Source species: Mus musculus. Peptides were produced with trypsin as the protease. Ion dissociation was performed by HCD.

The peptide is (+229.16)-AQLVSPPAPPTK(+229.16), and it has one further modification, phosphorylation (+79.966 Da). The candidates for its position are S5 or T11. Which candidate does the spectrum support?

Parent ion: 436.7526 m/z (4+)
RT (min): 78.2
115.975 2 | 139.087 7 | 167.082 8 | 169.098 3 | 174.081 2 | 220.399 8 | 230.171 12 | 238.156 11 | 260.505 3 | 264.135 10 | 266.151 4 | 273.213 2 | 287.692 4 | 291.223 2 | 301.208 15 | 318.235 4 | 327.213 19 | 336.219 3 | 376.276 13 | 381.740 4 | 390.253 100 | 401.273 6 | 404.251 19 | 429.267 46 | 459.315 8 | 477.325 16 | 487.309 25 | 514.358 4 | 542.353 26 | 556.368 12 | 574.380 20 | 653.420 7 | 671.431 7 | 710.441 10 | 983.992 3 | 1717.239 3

It sits on S5: (+229.16)-AQLVS(+79.97)PPAPPTK(+229.16). ion(s): y2 at 477.325, y3 at 574.380 and y4 at 671.431 | fits: S5 | does not fit: T11.

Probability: 99%
Annotation:
169.098,int(PA)
230.171,tag ion
266.151,int(PPA)
273.213,a1
287.692,y3++
301.208,b1
327.213,y4-H2O++
336.219,y4++
376.276,y1
401.273,a2
429.267,b2
459.315,y2-H2O
477.325,y2
514.358,a3
542.353,b3
556.368,y3-H2O
574.380,y3
653.420,y4-H2O
671.431,y4
710.441,b5-H3PO4